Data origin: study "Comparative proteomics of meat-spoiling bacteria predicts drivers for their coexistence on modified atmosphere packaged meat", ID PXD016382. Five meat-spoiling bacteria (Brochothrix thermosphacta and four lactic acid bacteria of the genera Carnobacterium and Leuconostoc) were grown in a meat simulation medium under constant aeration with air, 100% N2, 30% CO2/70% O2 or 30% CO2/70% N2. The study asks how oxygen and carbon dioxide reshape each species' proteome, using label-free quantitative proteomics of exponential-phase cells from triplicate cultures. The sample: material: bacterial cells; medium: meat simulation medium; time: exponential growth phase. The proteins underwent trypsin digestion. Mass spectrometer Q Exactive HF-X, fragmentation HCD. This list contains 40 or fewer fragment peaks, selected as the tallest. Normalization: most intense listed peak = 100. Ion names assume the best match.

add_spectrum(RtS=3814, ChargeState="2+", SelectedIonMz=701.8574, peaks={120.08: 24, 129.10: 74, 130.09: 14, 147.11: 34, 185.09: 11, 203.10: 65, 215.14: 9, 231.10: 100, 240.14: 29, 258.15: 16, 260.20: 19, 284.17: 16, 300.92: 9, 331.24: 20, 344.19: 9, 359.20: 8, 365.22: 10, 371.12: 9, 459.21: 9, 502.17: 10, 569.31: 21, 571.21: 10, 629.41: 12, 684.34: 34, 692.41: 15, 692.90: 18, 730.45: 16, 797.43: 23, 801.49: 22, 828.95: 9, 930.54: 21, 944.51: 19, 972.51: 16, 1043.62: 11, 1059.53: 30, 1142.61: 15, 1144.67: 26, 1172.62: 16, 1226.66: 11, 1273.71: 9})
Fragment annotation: 120.08 [imm F]; 129.10 [y1-H2O]; 130.09 [y1-NH3]; 147.11 [y1]; 203.10 [a2]; 231.10 [b2]; 344.19 [b3]; 365.22 [y3]; 459.21 [b4]; 569.31 [y5]; 684.34 [y6]; 797.43 [y7]; 944.51 [y8]; 1059.53 [y9]; 1172.62 [y10]
ID: TEIDFLN(deam)GFFAK (very strong, 99%)
Chemical formula: C67H95N13O20
Calculated mass: 1401.6816 Da
Precursor mass error: +13.3 ppm
Share of listed intensity explained: 57%
Cleavages seen: 8 of 11
Observed mass: 1401.700 Da
Residues the ladder does not order: T1-E2, G8-F9, F10-A11